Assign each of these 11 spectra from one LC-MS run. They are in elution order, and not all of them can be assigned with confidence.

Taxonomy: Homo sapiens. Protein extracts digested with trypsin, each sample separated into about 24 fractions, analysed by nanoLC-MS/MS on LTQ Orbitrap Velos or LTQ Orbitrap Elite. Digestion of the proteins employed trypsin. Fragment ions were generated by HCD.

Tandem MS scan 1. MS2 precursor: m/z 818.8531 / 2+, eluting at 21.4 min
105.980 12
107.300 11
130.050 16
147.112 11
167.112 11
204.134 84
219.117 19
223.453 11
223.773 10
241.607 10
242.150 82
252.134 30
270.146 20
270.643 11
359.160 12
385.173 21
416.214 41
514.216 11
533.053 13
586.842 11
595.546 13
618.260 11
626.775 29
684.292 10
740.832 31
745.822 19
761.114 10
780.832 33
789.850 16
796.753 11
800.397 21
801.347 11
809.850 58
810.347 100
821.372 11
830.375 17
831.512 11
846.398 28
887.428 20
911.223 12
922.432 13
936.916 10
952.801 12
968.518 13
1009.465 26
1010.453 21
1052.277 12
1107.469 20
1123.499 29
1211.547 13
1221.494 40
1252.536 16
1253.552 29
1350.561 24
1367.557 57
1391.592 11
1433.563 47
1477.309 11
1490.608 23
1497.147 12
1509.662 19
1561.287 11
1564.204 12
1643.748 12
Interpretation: [+42.0106]-NLDENYC[+57.0215]RNPDGK (confidence 0.98)
Matched intensity: 60%
Protein: Plasminogen (PLG, P00747)
Explained peaks:
147.11 y1
204.13 y2
416.21 y4
846.40 y7
1009.47 y8
1123.50 y9
1252.54 y10
626.78 y10 2+
1367.56 y11
684.29 y11 2+
740.83 y12 2+
270.15 b2
385.17 b3
514.22 b4
1107.47 b8
1221.49 b9
1433.56 b11
1490.61 b12
618.26 y10-NH3 2+
1350.56 y11-NH3
252.13 b2-H2O
242.15 a2
809.85 precursor-H2O 2+
810.35 precursor-NH3 2+

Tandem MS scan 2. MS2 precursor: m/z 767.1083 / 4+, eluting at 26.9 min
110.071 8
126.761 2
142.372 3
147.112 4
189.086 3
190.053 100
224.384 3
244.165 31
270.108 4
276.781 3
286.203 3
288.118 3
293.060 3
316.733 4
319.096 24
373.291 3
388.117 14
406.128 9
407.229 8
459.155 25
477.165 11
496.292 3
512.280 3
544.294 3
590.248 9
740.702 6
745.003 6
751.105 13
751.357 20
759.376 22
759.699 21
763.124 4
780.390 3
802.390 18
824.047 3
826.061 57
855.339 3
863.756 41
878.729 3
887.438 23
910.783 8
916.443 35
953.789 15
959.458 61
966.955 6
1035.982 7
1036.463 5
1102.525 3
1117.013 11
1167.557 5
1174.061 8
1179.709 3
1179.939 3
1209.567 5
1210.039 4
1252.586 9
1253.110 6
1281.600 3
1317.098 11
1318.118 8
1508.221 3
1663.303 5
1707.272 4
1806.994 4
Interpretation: [+42.0106]-M[+15.9949]ESAIAEGGASRFSASSGGGGSRGAPQHYPK (confidence 0.90)
Matched intensity: 71%
Protein: Eukaryotic translation initiation factor 4 gamma 2 (EIF4G2, P78344)
Explained peaks:
147.11 y1
244.17 y2
407.23 y3
544.29 y4
759.38 y24 3+
802.39 y25 3+
826.06 y26 3+
863.76 y27 3+
887.44 y28 3+
916.44 y29 3+
959.46 y30 3+
190.05 b1
319.10 b2
406.13 b3
477.17 b4
590.25 b5
388.12 b3-H2O
459.16 b4-H2O
751.11 precursor-CH4SO 4+
270.11 ESA-H2O internal
288.12 ESA internal
110.07 imm(H)
751.36 precursor-CH4SO 4+ isotope

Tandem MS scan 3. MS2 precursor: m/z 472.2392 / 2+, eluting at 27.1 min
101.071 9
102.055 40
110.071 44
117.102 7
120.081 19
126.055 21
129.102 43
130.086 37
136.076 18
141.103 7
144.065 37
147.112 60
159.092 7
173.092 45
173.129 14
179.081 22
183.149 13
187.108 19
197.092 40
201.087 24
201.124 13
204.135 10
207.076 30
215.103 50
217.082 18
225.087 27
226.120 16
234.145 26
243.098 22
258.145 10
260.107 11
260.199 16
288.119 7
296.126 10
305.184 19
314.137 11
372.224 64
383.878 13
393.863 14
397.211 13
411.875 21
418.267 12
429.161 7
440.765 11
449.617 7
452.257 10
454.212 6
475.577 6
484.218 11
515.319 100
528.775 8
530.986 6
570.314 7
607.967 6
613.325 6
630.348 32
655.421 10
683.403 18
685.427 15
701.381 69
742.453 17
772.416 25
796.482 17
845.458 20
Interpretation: [+42.0106]-EAADPLASK (confidence 0.99)
Matched intensity: 48%
Protein: Coatomer subunit beta (COPB1, P53618)
Explained peaks:
147.11 y1
234.15 y2
305.18 y3
418.27 y4
515.32 y5
630.35 y6
701.38 y7
772.42 y8
243.10 b2
314.14 b3
429.16 b4
129.10 y1-H2O
130.09 y1-NH3
201.12 y4-NH3 2+
613.33 y6-NH3
225.09 b2-H2O
296.13 b3-H2O
144.07 a1
215.10 a2
397.21 ADPL internal
102.06 imm(E)

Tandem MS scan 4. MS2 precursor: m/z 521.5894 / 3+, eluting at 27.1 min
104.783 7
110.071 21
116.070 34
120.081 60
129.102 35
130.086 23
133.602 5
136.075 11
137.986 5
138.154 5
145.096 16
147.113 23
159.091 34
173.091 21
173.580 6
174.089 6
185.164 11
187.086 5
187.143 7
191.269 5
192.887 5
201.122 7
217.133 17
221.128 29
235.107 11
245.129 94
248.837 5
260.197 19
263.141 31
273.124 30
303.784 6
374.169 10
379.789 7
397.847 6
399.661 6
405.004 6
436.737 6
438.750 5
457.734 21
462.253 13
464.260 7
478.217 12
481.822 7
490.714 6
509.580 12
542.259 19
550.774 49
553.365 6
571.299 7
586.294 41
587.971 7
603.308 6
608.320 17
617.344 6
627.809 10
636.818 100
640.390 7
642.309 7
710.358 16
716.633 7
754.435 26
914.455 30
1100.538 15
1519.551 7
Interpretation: [+42.0106]-TFTAWC[+57.0215]NSHLRK (confidence 0.99)
Matched intensity: 62%
Explained peaks:
147.11 y1
553.37 y4
640.39 y5
754.44 y6
914.46 y7
457.73 y7 2+
1100.54 y8
550.77 y8 2+
586.29 y9 2+
636.82 y10 2+
710.36 y11 2+
129.10 y1-H2O
130.09 y1-NH3
542.26 y8-NH3 2+
627.81 y10-H2O 2+
273.12 b2-H2O
374.17 b3-H2O
116.07 a1
263.14 a2
145.10 TA-CO internal
173.09 TA internal
110.07 imm(H)
120.08 imm(F)
159.09 imm(W)

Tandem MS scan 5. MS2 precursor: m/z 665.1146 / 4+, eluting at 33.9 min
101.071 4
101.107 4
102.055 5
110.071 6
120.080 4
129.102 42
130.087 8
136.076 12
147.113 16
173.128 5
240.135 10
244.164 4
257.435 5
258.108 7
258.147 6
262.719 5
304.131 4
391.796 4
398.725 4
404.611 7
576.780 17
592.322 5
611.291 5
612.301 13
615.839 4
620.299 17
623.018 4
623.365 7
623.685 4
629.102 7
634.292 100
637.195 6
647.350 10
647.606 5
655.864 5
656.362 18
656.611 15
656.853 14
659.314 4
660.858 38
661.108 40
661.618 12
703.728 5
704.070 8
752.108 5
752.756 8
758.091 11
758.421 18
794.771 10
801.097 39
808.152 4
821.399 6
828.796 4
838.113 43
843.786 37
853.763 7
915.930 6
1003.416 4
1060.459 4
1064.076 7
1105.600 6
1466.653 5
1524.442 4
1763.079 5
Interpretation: KQEYLEVQRQLAIQRLQEQEK (confidence 0.90)
Matched intensity: 41%
Protein: Hepatocyte growth factor-regulated tyrosine kinase substrate (HGS, O14964)
Explained peaks:
147.11 y1
623.02 y15 3+
703.73 y17 3+
758.09 y18 3+
801.10 y19 3+
843.79 y20 3+
794.77 b19 3+
129.10 y1-H2O
130.09 y1-NH3
258.15 y2-H2O
240.14 b2-NH3
120.08 b2-H2O 2+
101.11 a1
660.86 precursor-NH3 4+
101.07 imm(Q)
102.06 imm(E)
136.08 imm(Y)
661.11 precursor-NH3 4+ isotope
758.42 y18 3+ isotope

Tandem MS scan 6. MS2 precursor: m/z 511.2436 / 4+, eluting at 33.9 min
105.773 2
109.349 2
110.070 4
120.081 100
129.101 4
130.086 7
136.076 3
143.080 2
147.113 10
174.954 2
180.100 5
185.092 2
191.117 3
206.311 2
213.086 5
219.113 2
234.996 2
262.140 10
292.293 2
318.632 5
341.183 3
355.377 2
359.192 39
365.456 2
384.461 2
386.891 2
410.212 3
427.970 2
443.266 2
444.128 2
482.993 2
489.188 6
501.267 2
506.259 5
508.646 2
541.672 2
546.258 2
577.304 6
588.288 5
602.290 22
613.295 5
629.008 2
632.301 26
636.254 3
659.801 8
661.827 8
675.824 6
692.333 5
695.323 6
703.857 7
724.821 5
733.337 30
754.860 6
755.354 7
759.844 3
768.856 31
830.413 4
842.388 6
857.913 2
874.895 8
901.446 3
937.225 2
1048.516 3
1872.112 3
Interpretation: FGC[+57.0215]RDPVRTNFDAFPDK (confidence 0.99)
Matched intensity: 77%
Protein: Glycogen phosphorylase, muscle form (PYGM, P11217)
Explained peaks:
147.11 y1
262.14 y2
359.19 y3
180.10 y3 2+
506.26 y4
577.30 y5
692.33 y6
703.86 y12 2+
613.30 y15 3+
632.30 y16 3+
636.25 b5
318.63 b5 2+
602.29 b10 2+
675.82 b11 2+
733.34 b12 2+
768.86 b13 2+
842.39 b14 2+
129.10 y1-H2O
130.09 y1-NH3
341.18 y3-H2O
830.41 y14-H2O 2+
724.82 b12-NH3 2+
759.84 b13-H2O 2+
185.09 DP-CO internal
191.12 AF-CO internal
213.09 DP internal
219.11 AF internal
489.19 GC[+57.0215]RD internal
120.08 imm(F)

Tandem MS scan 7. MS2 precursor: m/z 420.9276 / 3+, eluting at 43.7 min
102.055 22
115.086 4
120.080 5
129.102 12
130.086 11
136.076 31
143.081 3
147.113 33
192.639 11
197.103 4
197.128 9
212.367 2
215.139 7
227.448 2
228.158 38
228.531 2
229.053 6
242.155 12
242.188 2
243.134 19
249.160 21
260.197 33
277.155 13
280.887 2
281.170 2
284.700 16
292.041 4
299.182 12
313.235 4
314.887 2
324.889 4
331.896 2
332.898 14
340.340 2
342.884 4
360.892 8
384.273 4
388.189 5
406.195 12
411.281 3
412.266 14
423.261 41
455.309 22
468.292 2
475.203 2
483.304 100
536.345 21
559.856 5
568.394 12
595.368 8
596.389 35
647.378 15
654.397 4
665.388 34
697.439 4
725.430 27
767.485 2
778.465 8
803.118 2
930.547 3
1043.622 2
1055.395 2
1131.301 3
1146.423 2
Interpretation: AARIAIEIYLK (confidence 0.99)
Matched intensity: 78%
Protein: N-alpha-acetyltransferase 15, NatA auxiliary subunit (NAA15, Q9BXJ9)
Explained peaks:
147.11 y1
260.20 y2
423.26 y3
536.35 y4
665.39 y5
778.47 y6
559.86 y9 2+
595.37 y10 2+
143.08 b2
299.18 b3
412.27 b4
483.30 b5
242.16 b5 2+
596.39 b6
725.43 b7
129.10 y1-H2O
130.09 y1-NH3
242.19 y2-H2O
647.38 y5-H2O
281.17 b3-H2O
115.09 a2
384.27 a4
455.31 a5
568.39 a6
697.44 a7
215.14 IE-CO internal
243.13 IE internal
249.16 IY-CO internal
277.16 IY internal
388.19 EIY-H2O internal
406.20 EIY internal
102.06 imm(E)
136.08 imm(Y)

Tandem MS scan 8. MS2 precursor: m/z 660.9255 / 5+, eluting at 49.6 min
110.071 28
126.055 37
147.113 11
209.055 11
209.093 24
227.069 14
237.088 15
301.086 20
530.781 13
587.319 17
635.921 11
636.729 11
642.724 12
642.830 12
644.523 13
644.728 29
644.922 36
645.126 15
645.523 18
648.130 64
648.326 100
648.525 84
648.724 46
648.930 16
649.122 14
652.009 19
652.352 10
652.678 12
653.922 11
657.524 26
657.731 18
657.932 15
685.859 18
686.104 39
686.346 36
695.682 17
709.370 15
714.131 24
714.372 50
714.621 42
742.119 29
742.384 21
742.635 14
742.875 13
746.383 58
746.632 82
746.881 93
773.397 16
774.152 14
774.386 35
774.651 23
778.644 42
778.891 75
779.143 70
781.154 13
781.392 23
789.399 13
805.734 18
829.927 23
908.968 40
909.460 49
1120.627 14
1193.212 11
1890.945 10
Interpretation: [+42.0106]-M[+15.9949]EEIGRISIEMHGTLEDQLSHLRQYEK (confidence 0.70) or [+42.0106]-MEEIGRISIEM[+15.9949]HGTLEDQLSHLRQYEK (confidence 0.20)
Same sequence; the site is what is uncertain.
Protein: Alpha-actinin-1 (ACTN1, P12814)
Explained peaks (top candidate):
147.11 y1
530.78 y8 2+
587.32 y9 2+
773.40 y12 2+
829.93 y13 2+
908.97 y15 2+
652.01 y16 3+
695.68 y17 3+
642.83 y10-NH3 2+
301.09 b2-H2O
648.13 precursor-CH4SO 5+
657.52 precursor-NH3 5+
110.07 imm(H)
648.33 precursor-CH4SO 5+ isotope
648.53 precursor-CH4SO 5+ 2nd isotope
648.72 precursor-CH4SO 5+ 3rd isotope
657.73 precursor-NH3 5+ isotope
657.93 precursor-NH3 5+ 2nd isotope

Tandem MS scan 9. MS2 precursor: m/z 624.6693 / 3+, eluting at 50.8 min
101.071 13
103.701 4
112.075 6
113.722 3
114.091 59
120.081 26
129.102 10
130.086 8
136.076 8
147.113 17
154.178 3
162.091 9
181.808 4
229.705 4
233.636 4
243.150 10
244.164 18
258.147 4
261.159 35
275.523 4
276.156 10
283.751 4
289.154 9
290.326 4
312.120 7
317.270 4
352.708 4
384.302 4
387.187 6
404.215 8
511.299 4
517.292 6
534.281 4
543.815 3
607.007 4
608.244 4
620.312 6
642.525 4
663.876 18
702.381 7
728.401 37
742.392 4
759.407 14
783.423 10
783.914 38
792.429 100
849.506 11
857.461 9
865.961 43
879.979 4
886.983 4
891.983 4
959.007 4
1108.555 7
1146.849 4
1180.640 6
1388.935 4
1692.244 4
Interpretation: [+42.0106]-VFQEALRNIGGQIQEK (confidence 0.99)
Matched intensity: 72%
Protein: Protein unc-45 homolog A (UNC45A, Q9H3U1)
Explained peaks:
147.11 y1
276.16 y2
404.22 y3
517.29 y4
702.38 y6
759.41 y7
663.88 y12 2+
728.40 y13 2+
792.43 y14 2+
865.96 y15 2+
289.15 b2
129.10 y1-H2O
130.09 y1-NH3
258.15 y2-H2O
387.19 y3-NH3
783.42 y14-H2O 2+
783.91 y14-NH3 2+
857.46 y15-NH3 2+
114.09 a1
261.16 a2
101.07 imm(Q)
120.08 imm(F)

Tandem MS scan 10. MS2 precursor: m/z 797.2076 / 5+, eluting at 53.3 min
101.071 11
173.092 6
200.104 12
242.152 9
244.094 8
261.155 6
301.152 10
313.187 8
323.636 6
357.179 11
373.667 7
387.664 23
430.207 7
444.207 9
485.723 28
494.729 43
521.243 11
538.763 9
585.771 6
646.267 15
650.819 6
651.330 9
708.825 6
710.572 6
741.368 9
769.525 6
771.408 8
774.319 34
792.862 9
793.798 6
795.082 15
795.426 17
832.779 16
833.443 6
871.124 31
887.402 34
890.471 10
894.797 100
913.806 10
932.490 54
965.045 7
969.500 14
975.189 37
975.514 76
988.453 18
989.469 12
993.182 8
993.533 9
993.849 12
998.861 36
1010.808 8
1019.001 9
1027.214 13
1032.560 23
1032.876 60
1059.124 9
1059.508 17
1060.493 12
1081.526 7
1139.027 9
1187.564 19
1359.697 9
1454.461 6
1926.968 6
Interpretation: C[+57.0215]DRVDQLTAQLADLAARGEGESPQARALASQLQDSLK (confidence 0.90)
Matched intensity: 62%
Protein: Vinculin (VCL, P18206)
Explained peaks:
771.41 y22 3+
795.08 y23 3+
832.78 y24 3+
871.12 y25 3+
894.80 y26 3+
932.49 y27 3+
975.19 y28 3+
998.86 y29 3+
1032.56 y30 3+
646.27 b5
323.64 b5 2+
774.32 b6
387.66 b6 2+
887.40 b7
444.21 b7 2+
988.45 b8
494.73 b8 2+
1059.51 b9
1187.56 b10
650.82 b11 2+
485.72 b8-H2O 2+
521.24 b9-H2O 2+
585.77 b10-NH3 2+
793.80 precursor-NH3 5+
173.09 TA internal
200.10 AQ internal
242.15 QL internal
244.09 DQ internal
301.15 TAQ internal
313.19 AQL internal
357.18 DQL internal
101.07 imm(Q)

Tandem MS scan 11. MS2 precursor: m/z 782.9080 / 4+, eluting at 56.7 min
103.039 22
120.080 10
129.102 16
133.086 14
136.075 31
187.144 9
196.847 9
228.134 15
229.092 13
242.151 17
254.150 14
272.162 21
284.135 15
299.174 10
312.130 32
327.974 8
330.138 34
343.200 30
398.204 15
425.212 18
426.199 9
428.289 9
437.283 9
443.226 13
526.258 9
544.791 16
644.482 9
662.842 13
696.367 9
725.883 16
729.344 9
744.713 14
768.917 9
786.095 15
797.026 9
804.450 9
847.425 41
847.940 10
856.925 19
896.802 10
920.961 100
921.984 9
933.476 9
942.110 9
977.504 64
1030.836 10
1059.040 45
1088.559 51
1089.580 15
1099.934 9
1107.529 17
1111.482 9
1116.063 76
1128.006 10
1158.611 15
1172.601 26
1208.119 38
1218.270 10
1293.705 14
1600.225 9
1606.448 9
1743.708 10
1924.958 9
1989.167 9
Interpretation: GGNTLTGLALNYIFENSFKPEAGSRTGVSK (confidence 0.90)
Matched intensity: 66%
Protein: Collagen alpha-1(XIV) chain (COL14A1, Q05707)
Explained peaks:
1088.56 y11
544.79 y11 2+
725.88 y14 2+
847.43 y16 2+
920.96 y17 2+
977.50 y18 2+
1059.04 y19 2+
1116.06 y20 2+
1172.60 y21 2+
1208.12 y22 2+
229.09 b3
330.14 b4
443.23 b5
129.10 y1-H2O
1107.53 y20-NH3 2+
312.13 b4-H2O
425.21 b5-H2O
426.20 b5-NH3
526.26 b6-H2O
696.37 b8-H2O
228.13 LN internal
242.15 GLA internal
254.15 LTG-H2O internal
272.16 LTG internal
299.17 ALN internal
343.20 TGLA internal
120.08 imm(F)
136.08 imm(Y)